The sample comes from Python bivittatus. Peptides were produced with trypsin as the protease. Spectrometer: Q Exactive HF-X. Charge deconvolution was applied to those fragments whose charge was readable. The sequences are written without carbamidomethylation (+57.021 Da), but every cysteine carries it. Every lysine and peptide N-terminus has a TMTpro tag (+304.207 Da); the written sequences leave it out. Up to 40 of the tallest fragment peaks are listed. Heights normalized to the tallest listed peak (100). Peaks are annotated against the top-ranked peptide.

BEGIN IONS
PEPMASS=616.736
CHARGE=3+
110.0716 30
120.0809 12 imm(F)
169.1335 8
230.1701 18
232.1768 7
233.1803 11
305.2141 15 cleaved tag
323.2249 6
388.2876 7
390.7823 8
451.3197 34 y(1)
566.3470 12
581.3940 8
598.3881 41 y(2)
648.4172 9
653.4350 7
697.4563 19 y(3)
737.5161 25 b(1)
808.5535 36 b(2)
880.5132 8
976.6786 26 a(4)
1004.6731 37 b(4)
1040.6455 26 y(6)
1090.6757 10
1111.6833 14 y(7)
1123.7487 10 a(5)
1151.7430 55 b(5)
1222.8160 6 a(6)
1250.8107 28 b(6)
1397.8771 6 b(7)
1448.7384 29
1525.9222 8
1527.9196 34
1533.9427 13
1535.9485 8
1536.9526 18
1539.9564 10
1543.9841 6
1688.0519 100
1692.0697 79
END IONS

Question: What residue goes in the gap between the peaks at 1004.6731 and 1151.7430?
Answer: Between the peaks lies a gap of 147.0699, matching phenylalanine (F), for which the residue mass is 147.0684.

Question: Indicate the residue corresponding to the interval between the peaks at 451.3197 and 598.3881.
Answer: Observed 147.0684, residue mass 147.0684, matched to phenylalanine (F).

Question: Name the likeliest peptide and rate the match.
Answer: KAPVFVFK
Reliability: almost certain, 99%